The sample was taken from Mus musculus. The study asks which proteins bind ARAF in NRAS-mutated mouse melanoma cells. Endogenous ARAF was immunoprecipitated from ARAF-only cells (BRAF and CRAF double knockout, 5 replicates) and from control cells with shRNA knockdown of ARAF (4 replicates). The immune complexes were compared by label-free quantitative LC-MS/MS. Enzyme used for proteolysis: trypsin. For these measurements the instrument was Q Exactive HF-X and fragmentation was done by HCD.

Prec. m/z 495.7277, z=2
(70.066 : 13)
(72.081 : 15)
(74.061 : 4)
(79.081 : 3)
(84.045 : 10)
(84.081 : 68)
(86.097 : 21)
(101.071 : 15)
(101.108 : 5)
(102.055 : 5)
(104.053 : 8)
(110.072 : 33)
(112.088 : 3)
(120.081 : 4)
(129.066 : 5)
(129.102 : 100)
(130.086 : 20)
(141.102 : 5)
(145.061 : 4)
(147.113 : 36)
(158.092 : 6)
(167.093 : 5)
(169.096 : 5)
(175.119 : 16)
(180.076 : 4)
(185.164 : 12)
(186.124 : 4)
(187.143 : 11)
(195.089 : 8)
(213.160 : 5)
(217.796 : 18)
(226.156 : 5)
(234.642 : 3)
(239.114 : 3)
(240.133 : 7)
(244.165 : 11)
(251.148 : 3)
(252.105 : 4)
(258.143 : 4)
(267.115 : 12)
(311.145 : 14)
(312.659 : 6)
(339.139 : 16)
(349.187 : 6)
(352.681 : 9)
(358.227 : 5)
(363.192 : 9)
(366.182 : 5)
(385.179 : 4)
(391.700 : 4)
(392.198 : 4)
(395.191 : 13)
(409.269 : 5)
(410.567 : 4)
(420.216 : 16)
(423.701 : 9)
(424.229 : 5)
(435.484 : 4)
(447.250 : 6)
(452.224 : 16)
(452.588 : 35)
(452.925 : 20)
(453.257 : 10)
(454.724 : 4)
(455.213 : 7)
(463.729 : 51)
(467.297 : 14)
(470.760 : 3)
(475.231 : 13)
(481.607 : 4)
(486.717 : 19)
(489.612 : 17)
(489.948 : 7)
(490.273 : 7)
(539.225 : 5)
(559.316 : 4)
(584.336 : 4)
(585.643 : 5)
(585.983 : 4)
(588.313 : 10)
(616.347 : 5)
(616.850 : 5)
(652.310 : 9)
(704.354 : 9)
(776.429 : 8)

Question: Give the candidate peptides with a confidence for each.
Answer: SGGHLM(+15.99)NMK (strong)

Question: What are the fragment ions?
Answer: y1 = 147.113 | y3 = 392.198 | y4 = 539.225 | y5 = 652.310 | y6++ = 395.191 | y7++ = 423.701 | b2 = 145.061 | b4 = 339.139 | b5 = 452.224 | y1-H2O = 129.102 | y1-NH3 = 130.086 | y4-CH4SO = 475.231 | y5-CH4SO = 588.313 | y6-CH4SO++ = 363.192 | y7-CH4SO++ = 391.700 | a4 = 311.145 | a5 = 424.229 | p-CH4SO++ = 463.729 | p-H2O++ = 486.717 | immonium K-NH3 = 84.081 | immonium L/I = 86.097 | immonium K = 101.108 | immonium M = 104.053 | immonium H = 110.072

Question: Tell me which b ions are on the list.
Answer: b2, b4 and b5.

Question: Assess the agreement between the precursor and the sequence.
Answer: Theory gives m/z 495.7284; the error is then -1.4 ppm.

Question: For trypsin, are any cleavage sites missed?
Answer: None were missed.